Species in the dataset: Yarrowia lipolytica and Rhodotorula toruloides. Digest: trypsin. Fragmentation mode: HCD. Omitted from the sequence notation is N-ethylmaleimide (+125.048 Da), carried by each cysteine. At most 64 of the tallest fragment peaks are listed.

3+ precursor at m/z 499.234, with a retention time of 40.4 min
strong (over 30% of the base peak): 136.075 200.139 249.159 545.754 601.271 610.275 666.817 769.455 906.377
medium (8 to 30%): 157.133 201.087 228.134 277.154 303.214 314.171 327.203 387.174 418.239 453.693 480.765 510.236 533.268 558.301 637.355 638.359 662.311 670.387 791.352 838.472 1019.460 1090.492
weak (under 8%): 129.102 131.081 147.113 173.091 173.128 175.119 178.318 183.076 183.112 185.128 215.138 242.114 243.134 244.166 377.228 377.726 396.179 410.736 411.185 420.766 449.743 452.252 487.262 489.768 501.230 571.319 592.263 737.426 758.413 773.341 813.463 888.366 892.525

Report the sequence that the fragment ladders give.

At charge 3+, a precursor m/z of 499.234 gives a neutral mass of 1494.680 Da.

y series, read from the C-terminus, beginning at water plus a proton (19.018):
y1 147.113: +128.095 = K
y2 303.214: +156.101 = R
y3 418.239: +115.025 = D
y4 533.268: +115.029 = D
y5 662.311: +129.043 = E
y6 791.352: +129.041 = E
y7 906.377: +115.025 = D
y8 1019.460: +113.083 = L/I
y9 1090.492: +71.032 = A
Spacing between the final y ion and MH+: 405.20 = a stretch that the mass alone does not identify

From these steps alone: <gap 405.20>ALDEEDDRK. L is written for L/I.

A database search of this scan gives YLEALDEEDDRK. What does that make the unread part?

YLE weighs 405.190, for the gap of 405.20.
The whole peptide comes to 1494.684 Da, against 1494.680 measured.

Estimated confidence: confident
Assignments:
  129.102 y1-H2O
  136.075 imm. Y
  147.113 y1
  157.133 internal-AL-CO
  173.091 internal-EA-CO
  183.076 internal-EA-H2O
  185.128 internal-AL
  201.087 internal-EA
  215.138 internal-LE-CO
  243.134 internal-LE
  249.159 a2
  277.154 b2
  303.214 y2
  314.171 internal-LEA
  387.174 y6-H2O^2
  396.179 y6^2
  418.239 y3
  453.693 y7^2
  501.230 y8-H2O^2
  510.236 y8^2
  533.268 y4
  545.754 y9^2
  601.271 y10-H2O^2
  610.275 y10^2
  662.311 y5
  666.817 y11^2
  773.341 y6-H2O
  791.352 y6
  888.366 y7-H2O
  906.377 y7
  1019.460 y8
  1090.492 y9